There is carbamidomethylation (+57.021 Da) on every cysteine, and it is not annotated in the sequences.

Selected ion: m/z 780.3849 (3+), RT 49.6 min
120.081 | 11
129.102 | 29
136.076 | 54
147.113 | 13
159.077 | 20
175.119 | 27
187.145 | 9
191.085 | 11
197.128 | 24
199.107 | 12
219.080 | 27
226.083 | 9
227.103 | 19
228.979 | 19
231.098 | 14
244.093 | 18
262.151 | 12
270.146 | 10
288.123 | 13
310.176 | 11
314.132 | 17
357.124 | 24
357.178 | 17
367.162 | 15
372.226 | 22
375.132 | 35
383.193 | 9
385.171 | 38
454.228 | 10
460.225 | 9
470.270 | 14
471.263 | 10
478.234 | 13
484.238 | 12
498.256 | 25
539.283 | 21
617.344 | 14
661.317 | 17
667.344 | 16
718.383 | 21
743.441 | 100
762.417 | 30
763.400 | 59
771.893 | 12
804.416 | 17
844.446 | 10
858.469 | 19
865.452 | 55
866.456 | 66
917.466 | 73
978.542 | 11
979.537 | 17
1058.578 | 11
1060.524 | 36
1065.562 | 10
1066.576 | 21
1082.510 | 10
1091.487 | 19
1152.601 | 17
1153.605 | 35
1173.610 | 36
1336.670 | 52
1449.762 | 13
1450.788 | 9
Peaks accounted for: {"y1": 175.119, "y6": 743.441, "y6^2": 372.226, "y7": 858.469, "y9": 1060.524, "y10": 1173.610, "y11": 1336.670, "y12": 1449.762, "y14^2": 804.416, "y16^2": 917.466, "b2": 219.080, "b4-H2O": 375.132, "a2": 191.085, "int PES": 314.132, "int PESA": 385.171, "int PESAI": 498.256, "int PESAIY": 661.317, "immonium Y": 136.076}
Putative peptide: MSSSIPESAIYLSDDPK(me)TVER, 65%; alternatively MSSSIPESAIYLSDDPKTVE(me)R, 20%
Measured neutral mass: 2338.133 Da

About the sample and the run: The proteins underwent trypsin digestion. Acquired on Orbitrap Exploris 480 with HCD.